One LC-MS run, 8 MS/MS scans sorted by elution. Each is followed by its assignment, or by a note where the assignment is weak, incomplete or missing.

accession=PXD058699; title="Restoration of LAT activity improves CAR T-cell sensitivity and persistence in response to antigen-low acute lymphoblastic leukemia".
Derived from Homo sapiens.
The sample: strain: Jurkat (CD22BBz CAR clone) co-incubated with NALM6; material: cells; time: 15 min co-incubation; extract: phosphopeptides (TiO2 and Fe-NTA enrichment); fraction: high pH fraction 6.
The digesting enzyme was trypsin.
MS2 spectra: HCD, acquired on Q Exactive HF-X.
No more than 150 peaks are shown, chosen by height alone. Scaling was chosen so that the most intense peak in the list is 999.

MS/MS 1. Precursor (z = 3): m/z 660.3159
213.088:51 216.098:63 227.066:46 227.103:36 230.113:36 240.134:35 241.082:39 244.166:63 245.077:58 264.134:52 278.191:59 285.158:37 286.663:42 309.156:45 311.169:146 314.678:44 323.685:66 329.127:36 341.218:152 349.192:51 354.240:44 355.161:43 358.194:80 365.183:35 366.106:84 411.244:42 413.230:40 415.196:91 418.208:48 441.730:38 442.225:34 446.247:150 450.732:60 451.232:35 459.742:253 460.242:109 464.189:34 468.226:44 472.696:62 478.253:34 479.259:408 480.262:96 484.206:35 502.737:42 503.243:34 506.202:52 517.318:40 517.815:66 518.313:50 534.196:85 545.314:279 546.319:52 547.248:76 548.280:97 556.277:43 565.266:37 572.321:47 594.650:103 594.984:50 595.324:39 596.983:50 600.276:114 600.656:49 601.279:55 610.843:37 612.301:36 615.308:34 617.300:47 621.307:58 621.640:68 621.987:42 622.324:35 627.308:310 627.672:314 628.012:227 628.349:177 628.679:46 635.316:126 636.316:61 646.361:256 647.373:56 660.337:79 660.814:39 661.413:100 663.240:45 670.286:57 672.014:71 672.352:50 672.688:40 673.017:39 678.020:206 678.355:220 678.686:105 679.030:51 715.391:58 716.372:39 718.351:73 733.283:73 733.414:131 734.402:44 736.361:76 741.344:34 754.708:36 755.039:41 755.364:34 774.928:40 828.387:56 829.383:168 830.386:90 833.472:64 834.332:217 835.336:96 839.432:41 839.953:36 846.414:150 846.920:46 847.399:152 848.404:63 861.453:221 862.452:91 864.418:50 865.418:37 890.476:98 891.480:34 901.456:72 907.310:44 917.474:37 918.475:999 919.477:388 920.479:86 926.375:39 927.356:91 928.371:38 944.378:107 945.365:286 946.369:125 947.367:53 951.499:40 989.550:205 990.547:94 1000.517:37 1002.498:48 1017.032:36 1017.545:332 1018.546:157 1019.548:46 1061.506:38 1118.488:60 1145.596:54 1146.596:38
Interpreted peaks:
- y2, 311.169
- y4, 479.259
- y4++, 240.134
- y6, 733.283
- y7, 834.332
- y10, 1118.488
- b4, 446.247
- b5, 545.314
- b6, 646.361
- b6++, 323.685
- b8, 861.453
- b9, 918.475
- b9++, 459.742
- b10, 1017.545
- b11, 1145.596
- y3-NH3, 365.183
- y5-H3PO4, 548.280
- y6-H3PO4, 635.316
- y7-H3PO4, 736.361
- y8-H3PO4, 864.418
- y8-H2O, 944.378
- y8-NH3, 945.365
- y8-H2O++, 472.696
- b6-H2O++, 314.678
- b7-NH3, 716.372
- b7-H2O++, 358.194
- b9-NH3, 901.456
- b9-H2O++, 450.732
- b10-NH3, 1000.517
- a5, 517.318
- a9, 890.476
- a10, 989.550
- SQ internal, 216.098
- PE internal, 227.103
- QT internal, 230.113
- QGV internal, 285.158
- PAC(cam) internal, 329.127
- b9-H2O++ iso1, 451.232
- b9++ iso1, 460.242
- y4 iso1, 480.262
- b5 iso1, 546.319
- y6-H3PO4 iso1, 636.316
- y7 iso1, 835.336
- b8 iso1, 862.452
- y8-H3PO4 iso1, 865.418
- a9 iso1, 891.480
- b9 iso1, 919.477
- b9 iso2, 920.479
- y8-NH3 iso1, 946.369
- y8-NH3 iso2, 947.367
- a10 iso1, 990.547
- b10 iso1, 1018.546
- b10 iso2, 1019.548
- b11 iso1, 1146.596
Peptide call: R(+6)GPEVTSQGVQTSS(ph)PAC(cam)K(+4)
ID confidence: 0.90
Other possibilities: R(+6)GPEVTSQGVQTS(ph)SPAC(cam)K(+4) (prob. 0.05)
Explained intensity: 51%
Bond coverage: 10 of 17
Residues the ladder does not order: R1-E4, S7-Q8, S13-S14, P15-A16, C17-K18

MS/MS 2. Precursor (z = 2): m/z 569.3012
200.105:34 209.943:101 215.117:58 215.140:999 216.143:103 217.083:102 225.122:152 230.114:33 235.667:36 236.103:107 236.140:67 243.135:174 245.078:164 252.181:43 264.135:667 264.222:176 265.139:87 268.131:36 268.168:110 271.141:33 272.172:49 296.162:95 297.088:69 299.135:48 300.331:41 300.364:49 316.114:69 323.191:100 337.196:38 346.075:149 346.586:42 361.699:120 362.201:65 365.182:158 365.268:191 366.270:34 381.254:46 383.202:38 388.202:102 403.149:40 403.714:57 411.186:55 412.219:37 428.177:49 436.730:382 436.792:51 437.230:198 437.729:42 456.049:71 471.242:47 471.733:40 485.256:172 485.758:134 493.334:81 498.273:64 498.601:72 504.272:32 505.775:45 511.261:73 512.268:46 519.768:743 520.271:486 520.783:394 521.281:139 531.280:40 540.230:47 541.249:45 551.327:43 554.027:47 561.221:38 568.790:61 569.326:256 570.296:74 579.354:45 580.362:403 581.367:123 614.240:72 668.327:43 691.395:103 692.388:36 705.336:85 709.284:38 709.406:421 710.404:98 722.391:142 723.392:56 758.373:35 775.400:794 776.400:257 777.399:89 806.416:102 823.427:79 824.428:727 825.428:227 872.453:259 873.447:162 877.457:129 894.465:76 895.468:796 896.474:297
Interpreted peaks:
- y2, 264.222
- y3, 365.268
- y4, 493.334
- y5, 580.362
- y6, 709.406
- y7, 824.428
- y8, 895.468
- b2, 243.135
- y6-H2O, 691.395
- y7-H2O, 806.416
- y7-H2O++, 403.714
- y8-H2O, 877.457
- b2-H2O, 225.122
- b3-H2O, 296.162
- b4-H2O, 411.186
- b5-H2O, 540.230
- a2, 215.140
- ES internal, 217.083
- QT internal, 230.114
- DE internal, 245.078
- ADE internal, 316.114
- ADES internal, 403.149
- a2 iso1, 216.143
- y3 iso1, 366.270
- y5 iso1, 581.367
- y6 iso1, 710.404
- y7 iso1, 825.428
- y8 iso1, 896.474
Peptide call: ELADESQTLK(+4)
ID confidence: 0.99
Other possibilities: nothing close
Explained intensity: 41%
Bond coverage: 7 of 9
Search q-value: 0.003
Residues the ladder does not order: E1-L2, L9-K10

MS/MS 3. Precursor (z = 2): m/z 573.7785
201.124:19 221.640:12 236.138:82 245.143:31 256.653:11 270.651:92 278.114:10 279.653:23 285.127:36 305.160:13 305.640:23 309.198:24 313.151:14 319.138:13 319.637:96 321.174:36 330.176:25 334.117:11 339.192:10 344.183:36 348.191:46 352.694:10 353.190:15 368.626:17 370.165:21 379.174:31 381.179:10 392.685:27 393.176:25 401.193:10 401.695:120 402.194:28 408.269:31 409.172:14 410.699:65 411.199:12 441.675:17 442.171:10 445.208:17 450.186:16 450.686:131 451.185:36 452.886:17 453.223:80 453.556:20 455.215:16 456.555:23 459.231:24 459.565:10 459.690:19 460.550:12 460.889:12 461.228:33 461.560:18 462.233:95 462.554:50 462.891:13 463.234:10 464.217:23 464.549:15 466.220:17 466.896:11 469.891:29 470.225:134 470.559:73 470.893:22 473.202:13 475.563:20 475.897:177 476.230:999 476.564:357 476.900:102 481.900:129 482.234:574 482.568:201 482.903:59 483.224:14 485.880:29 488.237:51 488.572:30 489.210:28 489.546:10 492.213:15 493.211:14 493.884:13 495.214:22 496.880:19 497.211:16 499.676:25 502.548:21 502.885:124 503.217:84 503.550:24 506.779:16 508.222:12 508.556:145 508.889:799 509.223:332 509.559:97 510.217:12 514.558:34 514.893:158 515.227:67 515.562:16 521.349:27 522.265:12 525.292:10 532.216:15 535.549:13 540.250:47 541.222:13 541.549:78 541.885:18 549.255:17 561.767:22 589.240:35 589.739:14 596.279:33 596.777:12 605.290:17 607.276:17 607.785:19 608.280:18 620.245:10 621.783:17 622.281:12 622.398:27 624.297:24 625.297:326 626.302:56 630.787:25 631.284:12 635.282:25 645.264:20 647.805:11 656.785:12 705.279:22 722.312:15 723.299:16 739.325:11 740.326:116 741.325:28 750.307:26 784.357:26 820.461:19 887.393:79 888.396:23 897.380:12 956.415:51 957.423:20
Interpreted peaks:
- y2, 309.198
- y3, 408.269
- y4, 521.349
- y5, 622.398
- y7-H3PO4, 820.461
- a2, 201.124
Peptide call: EVS(ph)ETLVQR(+6)
ID confidence: 0.40
Other possibilities: another sequence or form (prob. 0.60)

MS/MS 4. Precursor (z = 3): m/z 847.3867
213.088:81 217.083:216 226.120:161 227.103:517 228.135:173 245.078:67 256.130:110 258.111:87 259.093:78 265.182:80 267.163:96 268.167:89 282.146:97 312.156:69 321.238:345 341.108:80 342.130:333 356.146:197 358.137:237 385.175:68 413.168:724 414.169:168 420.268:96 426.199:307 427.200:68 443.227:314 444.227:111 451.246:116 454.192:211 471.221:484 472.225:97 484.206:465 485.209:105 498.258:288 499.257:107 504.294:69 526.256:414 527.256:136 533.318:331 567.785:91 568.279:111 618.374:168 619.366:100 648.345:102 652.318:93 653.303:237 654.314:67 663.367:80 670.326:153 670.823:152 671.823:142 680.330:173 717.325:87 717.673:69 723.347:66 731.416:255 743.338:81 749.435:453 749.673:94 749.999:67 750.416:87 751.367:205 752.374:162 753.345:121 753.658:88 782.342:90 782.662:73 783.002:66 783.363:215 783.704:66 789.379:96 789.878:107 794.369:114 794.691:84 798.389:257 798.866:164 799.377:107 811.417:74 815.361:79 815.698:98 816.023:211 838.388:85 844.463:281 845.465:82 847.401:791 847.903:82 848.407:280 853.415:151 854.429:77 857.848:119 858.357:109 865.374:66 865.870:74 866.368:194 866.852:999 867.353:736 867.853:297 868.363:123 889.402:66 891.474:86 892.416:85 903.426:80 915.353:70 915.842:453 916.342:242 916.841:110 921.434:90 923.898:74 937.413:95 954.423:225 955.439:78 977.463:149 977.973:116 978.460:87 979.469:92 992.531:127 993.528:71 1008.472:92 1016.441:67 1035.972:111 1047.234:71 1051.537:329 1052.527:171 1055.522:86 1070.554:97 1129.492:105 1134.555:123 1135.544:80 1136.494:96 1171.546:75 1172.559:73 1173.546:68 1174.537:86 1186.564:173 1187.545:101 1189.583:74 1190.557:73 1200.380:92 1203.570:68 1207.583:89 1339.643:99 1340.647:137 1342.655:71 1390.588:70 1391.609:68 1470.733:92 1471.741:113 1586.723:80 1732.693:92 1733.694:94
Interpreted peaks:
- y2, 265.182
- y4, 451.246
- y6, 653.303
- y8, 853.415
- y10, 1051.537
- y10++, 526.256
- y13, 1390.588
- y15, 1586.723
- b4, 358.137
- b5, 471.221
- b6, 568.279
- b9, 954.423
- y11-H3PO4, 1134.555
- y11-H3PO4++, 567.785
- b4-NH3, 341.108
- b5-NH3, 454.192
- b12-H2O, 1203.570
- a5, 443.227
- a5 iso1, 444.227
- b5 iso1, 472.225
Peptide call: AGDNIPEEQPVAST(ph)PTTVSDGENK(+4)
ID confidence: 0.70
Other possibilities: AGDNIPEEQPVAS(ph)TPTTVSDGENK(+4) (prob. 0.10); another sequence or form (prob. 0.20)

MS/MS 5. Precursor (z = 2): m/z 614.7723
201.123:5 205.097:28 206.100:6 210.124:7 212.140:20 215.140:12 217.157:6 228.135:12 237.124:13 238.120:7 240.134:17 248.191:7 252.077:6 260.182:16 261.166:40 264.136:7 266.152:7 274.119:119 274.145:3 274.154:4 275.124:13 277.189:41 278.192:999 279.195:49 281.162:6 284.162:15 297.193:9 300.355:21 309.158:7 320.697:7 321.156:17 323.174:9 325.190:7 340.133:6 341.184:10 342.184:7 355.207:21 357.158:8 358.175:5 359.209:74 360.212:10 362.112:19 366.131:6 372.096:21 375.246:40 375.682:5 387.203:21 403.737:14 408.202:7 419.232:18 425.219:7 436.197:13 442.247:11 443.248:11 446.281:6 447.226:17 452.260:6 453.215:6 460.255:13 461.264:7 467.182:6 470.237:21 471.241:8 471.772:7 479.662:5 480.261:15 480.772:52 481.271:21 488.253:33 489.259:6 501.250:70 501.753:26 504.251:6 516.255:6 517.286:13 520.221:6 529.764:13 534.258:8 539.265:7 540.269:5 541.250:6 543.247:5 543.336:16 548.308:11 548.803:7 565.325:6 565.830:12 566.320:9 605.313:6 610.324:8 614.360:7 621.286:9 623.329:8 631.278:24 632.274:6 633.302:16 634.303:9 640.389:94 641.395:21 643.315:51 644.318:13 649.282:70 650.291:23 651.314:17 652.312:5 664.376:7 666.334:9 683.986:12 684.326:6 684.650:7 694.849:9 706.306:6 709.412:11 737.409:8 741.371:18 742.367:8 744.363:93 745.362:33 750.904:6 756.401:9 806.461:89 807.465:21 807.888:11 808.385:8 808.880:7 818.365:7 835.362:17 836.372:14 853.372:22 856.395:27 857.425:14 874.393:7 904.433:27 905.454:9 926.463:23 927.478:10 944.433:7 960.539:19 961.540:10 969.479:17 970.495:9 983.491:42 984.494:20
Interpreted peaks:
- y2, 278.192
- y5, 643.315
- y6, 744.363
- b2, 205.097
- b3, 372.096
- y2-H2O, 260.182
- y2-NH3, 261.166
- y8-H3PO4, 926.463
- y9-H3PO4, 983.491
- b3-H3PO4, 274.119
- b4-H3PO4, 387.203
- b5-H3PO4, 488.253
- b6-H3PO4, 651.314
- b8-H3PO4, 853.372
- LT internal, 215.140
- YSD internal, 366.131
- b2 iso1, 206.100
- b3-H3PO4 iso1, 275.124
- y2 iso1, 279.195
- b5-H3PO4 iso1, 489.259
- y5 iso1, 644.318
- b6-H3PO4 iso1, 652.312
- y6 iso1, 745.362
- y9-H3PO4 iso1, 984.494
Peptide call: FGS(ph)LTYSDPR(+6)
ID confidence: 0.99
Other possibilities: nothing close
Explained intensity: 50%
Bond coverage: 5 of 9
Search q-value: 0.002
Residues the ladder does not order: F1-G2, Y6-D8, P9-R10

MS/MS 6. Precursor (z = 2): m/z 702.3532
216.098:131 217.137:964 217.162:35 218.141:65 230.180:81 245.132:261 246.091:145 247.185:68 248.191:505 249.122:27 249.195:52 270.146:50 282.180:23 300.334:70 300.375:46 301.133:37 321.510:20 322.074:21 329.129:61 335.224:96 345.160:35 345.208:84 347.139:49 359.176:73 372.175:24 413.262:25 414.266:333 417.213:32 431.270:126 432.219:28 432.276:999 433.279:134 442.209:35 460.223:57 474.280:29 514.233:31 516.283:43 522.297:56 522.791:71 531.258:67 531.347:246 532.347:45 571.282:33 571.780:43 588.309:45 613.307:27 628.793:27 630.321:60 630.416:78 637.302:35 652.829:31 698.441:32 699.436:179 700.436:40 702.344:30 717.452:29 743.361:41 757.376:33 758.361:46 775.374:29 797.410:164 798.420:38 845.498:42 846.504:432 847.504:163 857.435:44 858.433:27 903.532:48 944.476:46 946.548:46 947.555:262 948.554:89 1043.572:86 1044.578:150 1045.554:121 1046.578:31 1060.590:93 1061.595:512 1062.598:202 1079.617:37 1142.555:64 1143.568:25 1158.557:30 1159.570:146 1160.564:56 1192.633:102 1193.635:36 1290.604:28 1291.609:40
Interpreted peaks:
- y2, 248.191
- y3, 335.224
- y4, 432.276
- y5, 531.347
- y6, 630.416
- y7, 797.410
- y8, 944.476
- y10, 1159.570
- y11, 1290.604
- b2, 245.132
- b3, 359.176
- b4, 460.223
- y2-H2O, 230.180
- y4-H2O, 414.266
- y7-H3PO4, 699.436
- y8-H3PO4, 846.504
- y9-H3PO4, 947.555
- y9-H3PO4++, 474.280
- y10-H3PO4, 1061.595
- y10-NH3, 1142.555
- y10-H2O++, 571.282
- y10-NH3++, 571.780
- y11-H3PO4, 1192.633
- y11-NH3++, 637.302
- b4-H2O, 442.209
- b7-H3PO4, 775.374
- a2, 217.137
- NT internal, 216.098
- MN internal, 246.091
- TF internal, 249.122
- MNT-H2O internal, 329.129
- MNT internal, 347.139
- a2 iso1, 218.141
- y2 iso1, 249.195
- y4 iso1, 433.279
- y5 iso1, 532.347
- y7-H3PO4 iso1, 700.436
- y7 iso1, 798.420
- y8-H3PO4 iso1, 847.504
- y9-H3PO4 iso1, 948.554
- y10-H3PO4 iso1, 1062.598
- y10-NH3 iso1, 1143.568
- y10 iso1, 1160.564
- y11-H3PO4 iso1, 1193.635
- y11 iso1, 1291.609
Peptide call: IMNTFS(ph)VVPSPK(+4)
ID confidence: 0.99
Other possibilities: nothing close
Explained intensity: 77%
Bond coverage: 10 of 11
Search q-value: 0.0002
Residues the ladder does not order: P11-K12

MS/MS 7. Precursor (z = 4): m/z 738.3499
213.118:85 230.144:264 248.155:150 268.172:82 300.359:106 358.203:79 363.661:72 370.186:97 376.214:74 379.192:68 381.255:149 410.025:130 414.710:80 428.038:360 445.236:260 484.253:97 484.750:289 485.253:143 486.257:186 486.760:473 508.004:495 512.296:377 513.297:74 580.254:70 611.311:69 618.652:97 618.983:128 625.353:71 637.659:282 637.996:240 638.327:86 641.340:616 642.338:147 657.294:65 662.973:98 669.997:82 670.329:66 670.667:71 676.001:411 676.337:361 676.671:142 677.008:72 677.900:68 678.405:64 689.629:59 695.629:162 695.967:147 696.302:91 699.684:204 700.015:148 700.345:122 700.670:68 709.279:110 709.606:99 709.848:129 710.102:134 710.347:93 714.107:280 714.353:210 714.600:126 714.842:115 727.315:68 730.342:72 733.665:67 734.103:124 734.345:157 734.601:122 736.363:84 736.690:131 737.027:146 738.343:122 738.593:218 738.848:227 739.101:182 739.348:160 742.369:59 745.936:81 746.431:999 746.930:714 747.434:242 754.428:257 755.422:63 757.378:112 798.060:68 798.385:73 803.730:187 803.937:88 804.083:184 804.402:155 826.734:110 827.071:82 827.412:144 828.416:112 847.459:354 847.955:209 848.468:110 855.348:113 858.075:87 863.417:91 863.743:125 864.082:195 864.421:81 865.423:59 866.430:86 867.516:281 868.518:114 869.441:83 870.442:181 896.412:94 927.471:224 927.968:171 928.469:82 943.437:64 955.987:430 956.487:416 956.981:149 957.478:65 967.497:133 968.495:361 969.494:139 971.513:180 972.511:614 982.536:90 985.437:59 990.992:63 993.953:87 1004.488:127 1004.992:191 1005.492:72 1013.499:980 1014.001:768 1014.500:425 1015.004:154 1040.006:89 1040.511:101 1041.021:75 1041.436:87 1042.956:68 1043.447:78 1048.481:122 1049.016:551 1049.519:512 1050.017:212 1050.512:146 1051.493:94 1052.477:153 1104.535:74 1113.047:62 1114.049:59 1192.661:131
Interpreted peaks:
- y2, 268.172
- y3, 381.255
- y4, 512.296
- y5, 641.340
- y6, 754.428
- y7, 867.516
- y8, 982.536
- y10, 1192.661
- y11++, 677.900
- y12++, 746.431
- y13++, 803.937
- y14++, 847.459
- y15++, 927.471
- y15+++, 618.652
- y16++, 955.987
- y16+++, 637.659
- b2, 248.155
- b3, 376.214
- b7, 855.348
- y17-NH3++, 1004.488
- y18-NH3++, 1040.006
- b2-H2O, 230.144
- b3-H2O, 358.203
- b4-H3PO4, 445.236
- b6-H2O, 709.279
- b7-H3PO4, 757.378
- b7-H3PO4++, 379.192
- b8-H3PO4++, 414.710
- b11-H3PO4++, 580.254
- parent-NH3++++, 734.103
- y4 iso1, 513.297
- y15+++ iso1, 618.983
- y16+++ iso1, 637.996
- y16+++ iso2, 638.327
- y5 iso1, 642.338
- y11++ iso1, 678.405
- y12++ iso1, 746.930
- y12++ iso2, 747.434
- y14++ iso1, 847.955
- y7 iso1, 868.518
- y15++ iso1, 927.968
- y15++ iso2, 928.469
- y16++ iso1, 956.487
- y16++ iso2, 956.981
- y16++ iso3, 957.478
- y17-NH3++ iso1, 1004.992
- y17-NH3++ iso2, 1005.492
- y18-NH3++ iso1, 1040.511
- y18-NH3++ iso2, 1041.021
Peptide call: DK(+4)QS(ph)PSQANGC(cam)SDHR(+6)PIDILEMLSR(+6)
ID confidence: 0.85
Other possibilities: another sequence or form (prob. 0.15)
Explained intensity: 36%
Bond coverage: 17 of 24
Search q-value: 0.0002
Residues the ladder does not order: D1-K2, S4-Q7, A8-N9, P16-I17, S24-R25

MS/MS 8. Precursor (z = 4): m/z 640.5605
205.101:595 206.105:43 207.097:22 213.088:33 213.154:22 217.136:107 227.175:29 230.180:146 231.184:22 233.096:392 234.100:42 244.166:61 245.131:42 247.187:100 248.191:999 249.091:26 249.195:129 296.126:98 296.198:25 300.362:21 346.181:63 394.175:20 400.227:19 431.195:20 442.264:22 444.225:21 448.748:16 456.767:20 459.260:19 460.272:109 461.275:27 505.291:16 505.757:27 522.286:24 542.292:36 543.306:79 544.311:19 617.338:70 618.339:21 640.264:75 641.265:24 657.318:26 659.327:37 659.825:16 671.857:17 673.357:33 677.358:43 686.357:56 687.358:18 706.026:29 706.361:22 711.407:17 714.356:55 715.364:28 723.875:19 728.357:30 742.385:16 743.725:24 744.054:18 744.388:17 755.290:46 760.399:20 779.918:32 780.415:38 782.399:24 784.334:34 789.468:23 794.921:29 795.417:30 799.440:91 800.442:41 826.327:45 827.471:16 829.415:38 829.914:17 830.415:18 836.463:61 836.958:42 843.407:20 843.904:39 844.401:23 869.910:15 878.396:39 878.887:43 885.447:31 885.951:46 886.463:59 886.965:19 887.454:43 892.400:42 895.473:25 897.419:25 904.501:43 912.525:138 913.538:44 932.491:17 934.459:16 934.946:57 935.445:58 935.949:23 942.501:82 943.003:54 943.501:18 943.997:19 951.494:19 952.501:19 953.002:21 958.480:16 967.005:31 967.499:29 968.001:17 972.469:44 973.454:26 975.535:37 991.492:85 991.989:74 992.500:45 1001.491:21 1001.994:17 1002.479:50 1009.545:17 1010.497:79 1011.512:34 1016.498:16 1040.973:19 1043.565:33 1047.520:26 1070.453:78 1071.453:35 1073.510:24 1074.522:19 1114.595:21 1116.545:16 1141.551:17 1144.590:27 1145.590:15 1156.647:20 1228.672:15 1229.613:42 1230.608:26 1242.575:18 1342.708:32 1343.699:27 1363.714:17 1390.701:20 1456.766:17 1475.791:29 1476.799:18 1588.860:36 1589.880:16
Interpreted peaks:
- y2, 248.191
- y4, 460.272
- y8, 887.454
- y8++, 444.225
- y9, 1002.479
- y10, 1073.510
- y12++, 659.327
- y21++, 1229.613
- b2, 233.096
- b3, 346.181
- b4, 459.260
- b10, 1242.575
- y2-H2O, 230.180
- y4-H2O, 442.264
- y5-H3PO4, 543.306
- y8-H3PO4, 789.468
- y9-H3PO4, 904.501
- y10-H3PO4, 975.535
- y17-H2O++, 958.480
- b10-H3PO4, 1144.590
- b18-H3PO4++, 1001.491
- a2, 205.101
- DP internal, 213.088
- MI-CO internal, 217.136
- II internal, 227.175
- MI internal, 245.131
- IIS(ph) internal, 394.175
- DPFA internal, 431.195
- PER(+6)LD internal, 617.338
- a2 iso1, 206.105
- y2-H2O iso1, 231.184
- b2 iso1, 234.100
- y2 iso1, 249.195
- y4 iso1, 461.275
- y5-H3PO4 iso1, 544.311
- PER(+6)LD internal iso1, 618.339
- y12++ iso1, 659.825
- b18-H3PO4++ iso1, 1001.994
- y10 iso1, 1074.522
- b10-H3PO4 iso1, 1145.590
Peptide call: TMIIS(ph)PER(+6)LDPFADGGK(+4)T(ph)PDPK(+4)
ID confidence: 0.90
Other possibilities: nothing close
Explained intensity: 48%
Bond coverage: 10 of 21
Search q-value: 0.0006
Residues the ladder does not order: S5-D10, P11-F12, G15-T18, P19-D20, P21-K22